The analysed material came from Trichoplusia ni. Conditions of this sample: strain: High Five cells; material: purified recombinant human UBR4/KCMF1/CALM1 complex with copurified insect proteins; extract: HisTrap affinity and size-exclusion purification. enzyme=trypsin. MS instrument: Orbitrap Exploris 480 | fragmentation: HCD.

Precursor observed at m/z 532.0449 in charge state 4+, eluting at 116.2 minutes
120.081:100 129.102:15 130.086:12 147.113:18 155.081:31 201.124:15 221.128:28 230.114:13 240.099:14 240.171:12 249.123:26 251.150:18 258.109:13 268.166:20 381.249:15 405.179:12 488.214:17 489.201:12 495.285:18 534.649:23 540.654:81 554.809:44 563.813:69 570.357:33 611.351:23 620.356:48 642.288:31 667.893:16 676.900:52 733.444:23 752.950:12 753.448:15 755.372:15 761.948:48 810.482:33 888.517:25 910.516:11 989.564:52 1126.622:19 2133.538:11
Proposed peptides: {"QEFTPGIILHTLERTLEK": "99%"}
Elemental formula: C96H157N25O29 | Calculated monoisotopic mass: 2124.1579 Da | Bonds covered: 11 of 17 | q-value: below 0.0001 | Protein's organism: Trichoplusia ni | Observed mass: 2124.150 Da
Identified fragments:
120.081	immonium F
540.654	y14³⁺
563.813	y9²⁺
676.900	y11²⁺
989.564	y8
761.948	y13²⁺
620.356	y10²⁺
554.809	y9-H2O²⁺
810.482	y14²⁺
642.288	b6-H2O
155.081	int. PG
221.128	int. FT-CO
249.123	int. FT
888.517	y7
733.444	y12²⁺
611.351	y10-H2O²⁺
268.166	int. PGI
1126.622	y9
495.285	y8²⁺
147.113	y1
251.150	int. LH
488.214	b4-H2O
667.893	y11-H2O²⁺
381.249	int. PGII
755.372	b7-H2O
129.102	y1-H2O
753.448	y13-H2O²⁺ isotope
240.099	b2-H2O
258.109	b2
230.114	a2
405.179	b3
130.086	y1-NH3
489.201	b4-NH3
752.950	y13-H2O²⁺